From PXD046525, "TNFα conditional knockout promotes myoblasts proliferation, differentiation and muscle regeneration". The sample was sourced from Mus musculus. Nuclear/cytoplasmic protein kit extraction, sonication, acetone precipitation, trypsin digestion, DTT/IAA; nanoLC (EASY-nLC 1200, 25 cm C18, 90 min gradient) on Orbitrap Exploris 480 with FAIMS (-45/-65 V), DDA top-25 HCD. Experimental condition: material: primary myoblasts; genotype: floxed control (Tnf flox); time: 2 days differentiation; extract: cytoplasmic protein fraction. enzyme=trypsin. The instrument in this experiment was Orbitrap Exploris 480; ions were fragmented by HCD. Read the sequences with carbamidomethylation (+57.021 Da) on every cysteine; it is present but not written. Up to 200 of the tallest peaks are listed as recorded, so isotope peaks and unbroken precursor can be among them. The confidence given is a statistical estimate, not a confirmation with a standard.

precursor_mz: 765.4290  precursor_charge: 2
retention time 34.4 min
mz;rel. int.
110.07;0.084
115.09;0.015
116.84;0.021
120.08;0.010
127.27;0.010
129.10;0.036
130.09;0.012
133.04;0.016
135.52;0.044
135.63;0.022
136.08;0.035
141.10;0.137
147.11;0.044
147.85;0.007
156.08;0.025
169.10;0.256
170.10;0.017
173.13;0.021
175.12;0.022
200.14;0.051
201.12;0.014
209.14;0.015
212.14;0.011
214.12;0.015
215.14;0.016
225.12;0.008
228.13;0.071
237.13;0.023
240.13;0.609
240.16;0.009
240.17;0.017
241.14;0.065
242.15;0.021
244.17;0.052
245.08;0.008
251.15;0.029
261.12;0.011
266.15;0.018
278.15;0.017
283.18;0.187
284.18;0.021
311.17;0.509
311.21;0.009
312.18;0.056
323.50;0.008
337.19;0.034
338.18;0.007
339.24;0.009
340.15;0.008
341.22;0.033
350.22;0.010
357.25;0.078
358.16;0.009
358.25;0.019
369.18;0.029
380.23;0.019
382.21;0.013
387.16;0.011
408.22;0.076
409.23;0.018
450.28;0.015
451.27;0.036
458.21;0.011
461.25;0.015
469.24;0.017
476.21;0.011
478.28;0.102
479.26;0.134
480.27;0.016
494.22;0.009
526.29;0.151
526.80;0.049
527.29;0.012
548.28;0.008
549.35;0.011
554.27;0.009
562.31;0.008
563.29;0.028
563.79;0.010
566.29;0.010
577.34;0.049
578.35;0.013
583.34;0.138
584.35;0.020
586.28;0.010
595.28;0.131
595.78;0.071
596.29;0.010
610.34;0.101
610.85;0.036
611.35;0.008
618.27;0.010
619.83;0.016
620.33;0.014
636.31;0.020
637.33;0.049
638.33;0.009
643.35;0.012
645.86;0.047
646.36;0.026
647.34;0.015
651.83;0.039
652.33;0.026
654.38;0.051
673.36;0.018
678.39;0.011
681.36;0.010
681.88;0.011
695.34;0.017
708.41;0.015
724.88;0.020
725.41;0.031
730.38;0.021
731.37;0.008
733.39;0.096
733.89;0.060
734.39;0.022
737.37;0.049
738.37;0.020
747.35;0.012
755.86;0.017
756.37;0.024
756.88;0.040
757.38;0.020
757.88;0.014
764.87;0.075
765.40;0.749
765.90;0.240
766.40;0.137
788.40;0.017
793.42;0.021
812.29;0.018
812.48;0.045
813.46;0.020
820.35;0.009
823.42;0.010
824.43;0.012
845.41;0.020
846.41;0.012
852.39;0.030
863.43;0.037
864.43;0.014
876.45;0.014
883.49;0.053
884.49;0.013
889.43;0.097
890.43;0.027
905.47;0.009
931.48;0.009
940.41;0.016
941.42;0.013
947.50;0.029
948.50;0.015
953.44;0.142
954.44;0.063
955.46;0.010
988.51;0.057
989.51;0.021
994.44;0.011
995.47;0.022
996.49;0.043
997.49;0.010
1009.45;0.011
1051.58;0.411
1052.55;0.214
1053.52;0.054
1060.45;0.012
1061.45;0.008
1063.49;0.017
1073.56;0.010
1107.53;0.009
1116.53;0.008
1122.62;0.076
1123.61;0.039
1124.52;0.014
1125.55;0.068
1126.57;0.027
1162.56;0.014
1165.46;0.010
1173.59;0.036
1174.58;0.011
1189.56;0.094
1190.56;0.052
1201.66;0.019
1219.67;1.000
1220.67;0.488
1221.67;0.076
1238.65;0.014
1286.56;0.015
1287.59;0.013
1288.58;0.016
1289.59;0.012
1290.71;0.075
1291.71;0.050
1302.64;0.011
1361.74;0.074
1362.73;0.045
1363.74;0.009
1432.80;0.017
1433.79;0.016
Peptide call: PAAAPAPAASAAPEPLK
Match probability: 90%
Share of listed intensity explained: 54%
Backbone bonds with an ion: 11 of 16
Species: Mus musculus
Interpreted peaks:
y1-H2O: 129.10
y1-NH3: 130.09
a2: 141.10
y1: 147.11
b2: 169.10
b2 isotope: 170.10
a3: 212.14
int. AAA: 214.12
b3: 240.13
b3 isotope: 241.14
int. PAP: 266.15
a4: 283.18
a4 isotope: 284.18
b4: 311.17
b4 isotope: 312.18
int. APAP: 337.19
y3-H2O: 339.24
y3: 357.25
y3 isotope: 358.25
int. AAPE: 369.18
a5: 380.23
b5: 408.22
b5 isotope: 409.23
a6: 451.27
b6-H2O: 461.25
int. PAASAA: 469.24
b6: 479.26
b6 isotope: 480.27
y11(2+): 526.29
y11(2+) isotope: 526.80
y11(2+) 2nd isotope: 527.29
y5: 583.34
y5 isotope: 584.35
y13(2+): 610.34
y13(2+) isotope: 610.85
y13(2+) 2nd isotope: 611.35
y14-NH3(2+): 637.33
y14(2+): 645.86
y14(2+) isotope: 646.36
b8: 647.34
y6: 654.38
b11: 876.45
y9: 883.49
y9 isotope: 884.49
b12: 947.50
b12 isotope: 948.50
y11: 1051.58
y12: 1122.62
b14: 1173.59
y13-H2O: 1201.66
y13: 1219.67
y13 isotope: 1220.67
y13 2nd isotope: 1221.67
y14: 1290.71
y14 isotope: 1291.71
y15: 1361.74
y16: 1432.80
y16 isotope: 1433.79